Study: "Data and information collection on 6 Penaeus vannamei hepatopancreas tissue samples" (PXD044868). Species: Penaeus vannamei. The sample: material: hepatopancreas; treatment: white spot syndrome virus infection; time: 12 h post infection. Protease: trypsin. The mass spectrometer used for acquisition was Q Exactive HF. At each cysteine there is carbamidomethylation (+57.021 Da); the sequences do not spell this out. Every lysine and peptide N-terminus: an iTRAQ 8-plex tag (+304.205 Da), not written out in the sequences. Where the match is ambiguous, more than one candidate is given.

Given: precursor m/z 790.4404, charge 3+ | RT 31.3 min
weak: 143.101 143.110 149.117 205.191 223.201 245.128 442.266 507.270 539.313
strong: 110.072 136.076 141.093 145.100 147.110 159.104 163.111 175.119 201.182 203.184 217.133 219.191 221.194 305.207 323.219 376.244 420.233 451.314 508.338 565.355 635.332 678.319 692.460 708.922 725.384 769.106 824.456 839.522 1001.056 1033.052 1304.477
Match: AYSIM(+15.99)KDEDQIK
Conf.: 90%
Modified residues: oxidation on M5
Monoisotopic mass: 2368.3076 Da
Explained intensity: 18%
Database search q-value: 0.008
Stretches of unproven order: S3-D9, Q10-I11
Assignments:
mz,ion
136.08,immonium Y
376.24,b(1)
451.31,y(1)
539.31,b(2)
692.46,y(3)
769.11,parent-CH4SO 3+